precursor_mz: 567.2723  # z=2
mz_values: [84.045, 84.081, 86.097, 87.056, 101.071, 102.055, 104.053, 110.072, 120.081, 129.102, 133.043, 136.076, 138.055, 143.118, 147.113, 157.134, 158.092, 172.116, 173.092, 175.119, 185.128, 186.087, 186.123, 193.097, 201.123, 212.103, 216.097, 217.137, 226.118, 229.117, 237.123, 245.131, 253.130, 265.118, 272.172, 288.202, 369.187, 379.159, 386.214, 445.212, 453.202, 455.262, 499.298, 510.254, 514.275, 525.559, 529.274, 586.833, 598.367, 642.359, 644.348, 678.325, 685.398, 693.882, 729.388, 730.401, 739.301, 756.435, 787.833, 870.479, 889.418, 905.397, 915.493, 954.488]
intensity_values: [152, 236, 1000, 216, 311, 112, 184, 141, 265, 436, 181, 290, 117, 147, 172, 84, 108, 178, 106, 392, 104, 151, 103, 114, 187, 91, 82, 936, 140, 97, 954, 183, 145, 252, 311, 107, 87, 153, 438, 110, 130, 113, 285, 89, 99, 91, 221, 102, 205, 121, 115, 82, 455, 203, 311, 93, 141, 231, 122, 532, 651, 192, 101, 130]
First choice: MIC(+57.02)SIQEPR 0.99
Modified residues: carbamidomethylation on C3 | Molecular formula: C46H80N14O15S2 | Error: -6.0 ppm | Matched intensity: 37% | Neutral mass: 1132.530 Da | Peptide ends: one end was not made by the enzyme
Interpreted peaks:
imm(L/I)	86.10
a2	217.14
y7	889.42
y1	175.12
imm(Q)	101.07
y6	729.39
y2	272.17
y4	529.27
imm(M)	104.05
b2	245.13
imm(C(cam))	133.04
imm(E-18)	84.05
y5	642.36
imm(E)	102.06
y7(2+)	445.21
y1-17	158.09

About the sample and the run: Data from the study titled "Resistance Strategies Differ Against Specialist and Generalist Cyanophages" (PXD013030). Sample details: organism: Synechococcus; treatment: cyanophage infection. Digest: trypsin. Which instrument and fragmentation? Q Exactive and HCD.